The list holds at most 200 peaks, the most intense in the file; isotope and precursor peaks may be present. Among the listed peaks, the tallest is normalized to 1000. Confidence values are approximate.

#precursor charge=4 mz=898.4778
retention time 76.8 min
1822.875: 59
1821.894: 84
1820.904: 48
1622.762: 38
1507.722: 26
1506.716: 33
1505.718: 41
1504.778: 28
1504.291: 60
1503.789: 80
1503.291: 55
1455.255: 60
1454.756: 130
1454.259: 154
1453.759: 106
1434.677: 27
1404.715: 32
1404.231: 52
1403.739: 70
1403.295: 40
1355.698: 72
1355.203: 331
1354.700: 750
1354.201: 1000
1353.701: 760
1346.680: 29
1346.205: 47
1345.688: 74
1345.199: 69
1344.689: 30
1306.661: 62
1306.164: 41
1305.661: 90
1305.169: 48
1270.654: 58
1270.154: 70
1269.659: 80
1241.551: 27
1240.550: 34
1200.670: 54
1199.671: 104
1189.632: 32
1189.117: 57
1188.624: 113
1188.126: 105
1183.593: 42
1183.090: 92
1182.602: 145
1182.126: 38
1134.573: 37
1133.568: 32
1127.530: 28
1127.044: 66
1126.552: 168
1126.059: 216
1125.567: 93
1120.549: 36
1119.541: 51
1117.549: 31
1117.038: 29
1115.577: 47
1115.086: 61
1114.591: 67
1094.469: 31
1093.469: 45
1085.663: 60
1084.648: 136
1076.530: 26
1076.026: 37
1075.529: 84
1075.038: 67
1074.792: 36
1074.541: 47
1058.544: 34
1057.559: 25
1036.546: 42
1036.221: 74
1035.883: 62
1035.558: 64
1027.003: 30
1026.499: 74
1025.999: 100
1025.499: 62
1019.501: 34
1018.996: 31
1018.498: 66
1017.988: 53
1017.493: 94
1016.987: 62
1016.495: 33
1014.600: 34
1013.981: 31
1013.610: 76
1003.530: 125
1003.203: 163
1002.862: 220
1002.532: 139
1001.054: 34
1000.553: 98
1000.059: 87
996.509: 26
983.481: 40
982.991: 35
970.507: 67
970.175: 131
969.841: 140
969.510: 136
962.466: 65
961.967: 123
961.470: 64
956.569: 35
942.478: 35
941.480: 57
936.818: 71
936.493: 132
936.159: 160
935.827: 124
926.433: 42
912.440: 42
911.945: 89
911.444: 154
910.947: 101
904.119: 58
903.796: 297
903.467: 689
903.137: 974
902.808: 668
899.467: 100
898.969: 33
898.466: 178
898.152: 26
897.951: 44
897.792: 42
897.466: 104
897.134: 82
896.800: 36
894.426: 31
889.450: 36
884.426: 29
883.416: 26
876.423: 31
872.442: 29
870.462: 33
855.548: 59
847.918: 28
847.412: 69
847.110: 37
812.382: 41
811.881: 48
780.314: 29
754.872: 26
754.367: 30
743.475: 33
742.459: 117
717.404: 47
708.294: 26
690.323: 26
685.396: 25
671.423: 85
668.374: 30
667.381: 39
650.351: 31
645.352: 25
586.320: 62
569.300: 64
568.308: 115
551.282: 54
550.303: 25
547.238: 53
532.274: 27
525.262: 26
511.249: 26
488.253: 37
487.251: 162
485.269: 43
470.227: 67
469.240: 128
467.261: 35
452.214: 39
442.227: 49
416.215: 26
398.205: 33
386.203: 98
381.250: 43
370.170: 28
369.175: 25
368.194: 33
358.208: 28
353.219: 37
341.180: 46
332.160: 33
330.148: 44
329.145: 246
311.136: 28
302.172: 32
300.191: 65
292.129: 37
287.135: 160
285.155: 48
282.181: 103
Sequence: TVTNAVVTVPAYFNDSQRQATKDAGTIAGLNVLR [0.99]
Modifications: none
Elemental formula: C156H256N46O51
Calculated monoisotopic mass: 3589.8853 Da
Precursor mass error: -0.9 ppm
Matched intensity: 61%
Bonds covered: 19 of 33
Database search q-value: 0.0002
Species: Mus musculus
Matched peaks: 282.18 = internal-VVT-H2O | 285.16 = internal-NAV | 287.14 = internal-TNA | 300.19 = internal-VVT | 302.17 = b3 | 332.16 = internal-PAY | 386.20 = internal-VTNA | 398.21 = b4-H2O | 416.22 = b4 | 469.24 = b5-H2O | 470.23 = b5-NH3 | 487.25 = b5 | 488.25 = b5 13C | 568.31 = b6-H2O | 586.32 = b6 | 667.38 = b7-H2O | 671.42 = y6 | 685.40 = b7 | 708.29 = internal-PAYFND | 742.46 = y7 | 855.55 = y8 | 870.46 = y24³⁺ | 902.81 = y25³⁺ | 903.14 = y25³⁺ 13C | 903.47 = y25³⁺ 13C2 | 903.80 = y25³⁺ 13C3 | 935.83 = y26³⁺ | 936.16 = y26³⁺ 13C | 936.49 = y26³⁺ 13C2 | 969.51 = y27³⁺ | 969.84 = y27³⁺ 13C | 970.18 = y27³⁺ 13C2 | 970.51 = y27³⁺ 13C3 | 1000.06 = y19²⁺ | 1000.55 = y19²⁺ 13C | 1001.05 = y19²⁺ 13C2 | 1002.53 = y28³⁺ | 1002.86 = y28³⁺ 13C | 1003.20 = y28³⁺ 13C2 | 1003.53 = y28³⁺ 13C3 | 1013.61 = y10 | 1035.56 = y29³⁺ | 1057.56 = y20²⁺ | 1084.65 = y11 | 1114.59 = y21²⁺ | 1115.09 = y21²⁺ 13C | 1188.13 = y22²⁺ | 1188.62 = y22²⁺ 13C | 1189.12 = y22²⁺ 13C2 | 1199.67 = y12 | 1200.67 = y12 13C | 1269.66 = y23²⁺ | 1270.15 = y23²⁺ 13C | 1270.65 = y23²⁺ 13C2 | 1305.17 = y24²⁺ | 1305.66 = y24²⁺ 13C | 1306.16 = y24²⁺ 13C2 | 1306.66 = y24²⁺ 13C3 | 1344.69 = y25-H2O²⁺ | 1345.20 = y25-NH3²⁺ | 1353.70 = y25²⁺ | 1354.20 = y25²⁺ 13C | 1354.70 = y25²⁺ 13C2 | 1355.20 = y25²⁺ 13C3 | 1453.76 = y27²⁺ | 1454.26 = y27²⁺ 13C | 1454.76 = y27²⁺ 13C2 | 1455.26 = y27²⁺ 13C3 | 1503.29 = y28²⁺ | 1503.79 = y28²⁺ 13C | 1504.29 = y28²⁺ 13C2

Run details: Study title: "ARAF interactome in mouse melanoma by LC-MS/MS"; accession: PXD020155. The analysed material came from Mus musculus. Sample conditions: strain: NRAS-mutated mouse melanoma cells; material: cultured melanoma cells; medium: HAM F-12 with 10% fetal bovine serum; extract: anti-ARAF immunoprecipitation, on-bead tryptic digest. Protein digestion was performed with trypsin. Instrument: Q Exactive HF-X, HCD.